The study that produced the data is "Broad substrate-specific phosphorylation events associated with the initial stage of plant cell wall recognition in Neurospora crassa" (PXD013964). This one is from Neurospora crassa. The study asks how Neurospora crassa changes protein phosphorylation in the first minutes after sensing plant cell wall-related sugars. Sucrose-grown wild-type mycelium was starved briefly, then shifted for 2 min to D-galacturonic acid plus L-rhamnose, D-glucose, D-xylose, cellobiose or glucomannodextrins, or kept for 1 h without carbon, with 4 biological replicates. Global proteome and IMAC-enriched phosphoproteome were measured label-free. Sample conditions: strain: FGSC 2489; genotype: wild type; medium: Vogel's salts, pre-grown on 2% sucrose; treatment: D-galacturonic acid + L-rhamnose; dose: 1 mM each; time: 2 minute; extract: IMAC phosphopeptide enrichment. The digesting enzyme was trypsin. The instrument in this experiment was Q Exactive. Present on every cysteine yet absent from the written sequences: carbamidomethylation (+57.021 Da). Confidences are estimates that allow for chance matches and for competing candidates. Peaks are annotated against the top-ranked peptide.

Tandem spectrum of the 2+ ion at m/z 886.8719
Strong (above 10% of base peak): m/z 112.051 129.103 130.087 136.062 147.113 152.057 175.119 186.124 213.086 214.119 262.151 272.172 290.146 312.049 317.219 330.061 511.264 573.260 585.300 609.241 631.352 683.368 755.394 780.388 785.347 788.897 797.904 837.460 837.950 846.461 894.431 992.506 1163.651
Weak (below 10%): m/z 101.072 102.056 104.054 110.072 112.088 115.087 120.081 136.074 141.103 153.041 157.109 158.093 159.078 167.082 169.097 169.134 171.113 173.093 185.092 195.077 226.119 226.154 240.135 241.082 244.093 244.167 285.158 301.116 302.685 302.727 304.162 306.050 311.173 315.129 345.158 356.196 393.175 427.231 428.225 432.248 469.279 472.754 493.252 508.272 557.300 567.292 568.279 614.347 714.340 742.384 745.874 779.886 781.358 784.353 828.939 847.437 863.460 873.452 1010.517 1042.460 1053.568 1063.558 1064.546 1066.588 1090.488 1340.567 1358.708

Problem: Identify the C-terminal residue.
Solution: Arginine, i.e. R.

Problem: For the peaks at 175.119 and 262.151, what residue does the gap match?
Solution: They sit 87.032 apart, and that matches serine (S) (residue mass 87.032).

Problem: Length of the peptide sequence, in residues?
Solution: Length: 14 residues.

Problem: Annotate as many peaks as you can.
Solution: 102.056 Imm-E; 104.054 Imm-M; 112.088 Imm-R-NH3; 157.109 y1-H2O; 158.093 y1-NH3; 175.119 y1; 186.124 a2; 214.119 b2; 262.151 y2; 345.158 b3; 567.292 y5-H2O; 568.279 y5-NH3; 585.300 y5; 614.347 b5; 683.368 b6-H3PO4; 714.340 y6; 894.431 y8-H3PO4; 1090.488 b9-H3PO4

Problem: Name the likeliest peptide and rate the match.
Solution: NVMIRS(+79.97)PT(+79.97)EPPESR
Probability correct: 99%
Lower-ranked matches: none in contention

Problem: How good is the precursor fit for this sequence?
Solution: m/z (calc) = 886.8756; error = -4.1 ppm.